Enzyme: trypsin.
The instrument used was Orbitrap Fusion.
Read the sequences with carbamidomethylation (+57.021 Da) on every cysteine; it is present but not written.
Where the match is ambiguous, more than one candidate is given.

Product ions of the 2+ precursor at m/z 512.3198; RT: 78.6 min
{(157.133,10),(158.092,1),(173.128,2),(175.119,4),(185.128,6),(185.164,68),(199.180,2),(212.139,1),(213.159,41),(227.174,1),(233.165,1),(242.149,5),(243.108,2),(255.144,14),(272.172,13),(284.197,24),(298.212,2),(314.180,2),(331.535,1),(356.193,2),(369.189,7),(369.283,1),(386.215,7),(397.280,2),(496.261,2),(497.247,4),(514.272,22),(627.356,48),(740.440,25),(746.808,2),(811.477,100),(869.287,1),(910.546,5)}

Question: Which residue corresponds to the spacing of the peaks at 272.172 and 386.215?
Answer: Subtraction gives 114.043, which matches the residue mass of asparagine (N) (114.043).

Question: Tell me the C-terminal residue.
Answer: The residue is arginine (R).

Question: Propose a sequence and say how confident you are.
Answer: LVAIIQNPR
Conf.: 99%
Alternative assignments: nothing close

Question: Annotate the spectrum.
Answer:
mz,ion
157.133,AI-CO internal
158.092,y1-NH3
175.119,y1
185.128,AI internal
185.164,a2
199.180,II-CO internal
213.159,b2
227.174,II internal
242.149,IQ internal
243.108,QN internal
255.144,y2-NH3
272.172,y2
284.197,b3
298.212,AII internal
314.180,y5++
356.193,IQN internal
369.189,y3-NH3
369.283,a4
386.215,y3
397.280,b4
496.261,y4-H2O
497.247,y4-NH3
514.272,y4
627.356,y5
740.440,y6
811.477,y7
910.546,y8

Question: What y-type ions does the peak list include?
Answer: y1, y2, y3, y4, y5, y6, y7 and y8.

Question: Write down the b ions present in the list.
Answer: b2, b3 and b4.

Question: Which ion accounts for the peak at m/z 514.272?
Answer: m/z 514.272 corresponds to y4, i.e. the last 4 residues (QNPR), charge 1+.